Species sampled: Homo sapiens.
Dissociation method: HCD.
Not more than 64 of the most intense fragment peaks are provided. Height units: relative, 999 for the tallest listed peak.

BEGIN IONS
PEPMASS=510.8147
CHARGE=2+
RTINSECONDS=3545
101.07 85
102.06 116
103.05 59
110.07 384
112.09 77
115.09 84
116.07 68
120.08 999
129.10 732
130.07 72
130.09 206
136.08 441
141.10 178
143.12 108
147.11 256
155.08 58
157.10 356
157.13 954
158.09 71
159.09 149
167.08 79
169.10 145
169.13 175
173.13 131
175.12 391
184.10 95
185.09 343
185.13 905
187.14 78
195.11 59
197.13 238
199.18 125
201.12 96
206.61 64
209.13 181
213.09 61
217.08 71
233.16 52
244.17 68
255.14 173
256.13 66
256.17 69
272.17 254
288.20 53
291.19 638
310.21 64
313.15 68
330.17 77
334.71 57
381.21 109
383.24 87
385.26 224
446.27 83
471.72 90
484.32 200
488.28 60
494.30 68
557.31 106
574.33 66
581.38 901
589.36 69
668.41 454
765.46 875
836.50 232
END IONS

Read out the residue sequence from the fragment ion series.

From precursor m/z 510.8147 and charge 2+, the neutral mass comes to 1019.615 Da.

Stepping through the y ions from the C-terminus, beginning from water plus a proton (19.018):
y1 175.12: +156.10 = R
y2 272.17: +97.05 = P
y3 385.26: +113.09 = L/I
y4 484.32: +99.06 = V
y5 581.38: +97.06 = P
y6 668.41: +87.03 = S
y7 765.46: +97.05 = P
y8 836.50: +71.04 = A
The last y ion falls 184.12 short of MH+, which corresponds to a gap that may be A + L/I (this step gives no order)

The b ions, taken from the N-terminus, build up from a proton (1.007):
b2 185.13: +184.12 = a gap that may be A + L/I (this step gives no order)
b3 256.17: +71.04 = A

Reading, N- to C-terminus: <184.12>APSPVLPR (unresolved stretches are given as masses). Mass does not tell L from I, so L stands for either.

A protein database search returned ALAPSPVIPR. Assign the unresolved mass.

- AL: calculated 184.121, observed 184.12
Whole peptide: calculated 1019.613 Da, measured 1019.615.

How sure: confident
Fragment ions:
157.13 → a2
185.13 → b2
581.38 → y5
765.46 → y7
291.19 → y5 2+
668.41 → y6
175.12 → y1
157.10 → int(PS-CO)
185.09 → int(PS)
272.17 → y2
197.13 → int(PV)
836.50 → y8
385.26 → y3
484.32 → y4
141.10 → int(AP-CO)
169.13 → int(PV-CO)
255.14 → y2-NH3
169.10 → int(AP)
381.21 → int(PSPV)
383.24 → y7 2+
167.08 → int(PS-H2O)
112.09 → immonium R-NH3
158.09 → y1-NH3
256.17 → b3
256.13 → int(APS)
310.21 → int(PVI)
334.71 → y6 2+